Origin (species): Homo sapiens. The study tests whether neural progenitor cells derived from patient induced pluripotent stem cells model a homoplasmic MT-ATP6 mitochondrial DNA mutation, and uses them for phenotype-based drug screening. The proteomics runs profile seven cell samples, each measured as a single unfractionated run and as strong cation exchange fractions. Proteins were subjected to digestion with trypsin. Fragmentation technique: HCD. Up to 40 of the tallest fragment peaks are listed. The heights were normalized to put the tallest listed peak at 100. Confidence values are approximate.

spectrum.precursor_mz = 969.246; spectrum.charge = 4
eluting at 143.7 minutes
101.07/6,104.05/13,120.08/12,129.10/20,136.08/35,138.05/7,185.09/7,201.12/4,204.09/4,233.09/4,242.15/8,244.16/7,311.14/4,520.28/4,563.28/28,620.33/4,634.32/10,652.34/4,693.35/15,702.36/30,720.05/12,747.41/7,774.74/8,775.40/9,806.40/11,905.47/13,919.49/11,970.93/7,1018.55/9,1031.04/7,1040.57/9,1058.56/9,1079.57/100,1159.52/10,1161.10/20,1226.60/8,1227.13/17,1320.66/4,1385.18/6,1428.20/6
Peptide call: KDLYANTVLSGGTTMYPGIADRMQKEITALAPSTMK as its M+1 isotope
ID confidence: good
Modifications: none; Theoretical neutral mass: 3871.9522 Da; Matched intensity: 75%; Bond coverage: 13 of 35; Precursor neutral mass: 3872.955 Da (M+1 peak); Order taken from the database: K1-Y4, A5-T7, S10-T13, G18-I27, T28-A29, P32-K36
Peak identities: y5 563.28; y6 634.32; y7 747.41; y9 919.49; y19^2 1031.04; y20^2 1079.57; y20^3 720.05; y21^2 1161.10; y22^2 1226.60; y27^2 1428.20; b4 520.28; b7 806.40; b8 905.47; b9 1018.55; b13 1320.66; y1-H2O 129.10; b13-NH3^2 652.34; b14-H2O^2 702.36; PS internal 185.09; TV internal 201.12; TM internal 233.09; GIA internal 242.15; immonium Q 101.07; immonium M 104.05; immonium Y 136.08